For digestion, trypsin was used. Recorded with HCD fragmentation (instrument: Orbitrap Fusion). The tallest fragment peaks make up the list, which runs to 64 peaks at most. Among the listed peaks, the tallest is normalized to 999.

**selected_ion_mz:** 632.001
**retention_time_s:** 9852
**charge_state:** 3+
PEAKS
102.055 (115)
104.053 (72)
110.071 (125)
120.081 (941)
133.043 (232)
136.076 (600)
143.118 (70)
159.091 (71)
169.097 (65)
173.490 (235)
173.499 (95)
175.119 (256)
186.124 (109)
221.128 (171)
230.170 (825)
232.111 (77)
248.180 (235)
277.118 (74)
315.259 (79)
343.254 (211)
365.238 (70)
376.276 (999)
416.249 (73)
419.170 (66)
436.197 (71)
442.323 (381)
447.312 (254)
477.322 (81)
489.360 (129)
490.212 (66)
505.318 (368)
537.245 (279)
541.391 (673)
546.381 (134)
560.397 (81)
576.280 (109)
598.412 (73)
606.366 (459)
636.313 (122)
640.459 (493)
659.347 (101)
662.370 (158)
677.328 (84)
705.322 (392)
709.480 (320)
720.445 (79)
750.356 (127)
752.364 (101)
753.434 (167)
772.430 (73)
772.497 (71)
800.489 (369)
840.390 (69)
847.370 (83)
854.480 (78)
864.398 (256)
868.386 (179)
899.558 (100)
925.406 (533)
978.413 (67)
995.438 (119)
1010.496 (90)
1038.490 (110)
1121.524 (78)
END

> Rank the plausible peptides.
(tmt)-LVVVC(cam)VMNNVTC(cam)TR (confident, 99%)

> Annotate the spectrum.
ion	m/z
immonium M	104.053
immonium C(cam)	133.043
y(1)	175.119
cleaved tag	230.170
a(1)	315.259
b(1)	343.254
y(3)-17	419.170
y(3)	436.197
b(2)	442.323
internal-VC(cam)VM	490.212
y(4)	537.245
b(3)	541.391
y(5)	636.313
b(4)	640.459
y(6)	750.356
a(5)	772.497
b(5)	800.489
y(7)-17	847.370
y(7)	864.398
b(6)	899.558
y(8)-17	978.413
y(8)	995.438
Looks chimeric with: (tmt)-WC(cam)EYGLTFTEK(tmt)/3 at m/z 631.33, with y(1) 376.276, y(2) 505.318, b(2) 576.280, y(3) 606.366, b(3) 705.322, y(4) 753.434, y(5) 854.480, b(4) 868.386, b(5) 925.406, b(6) 1038.490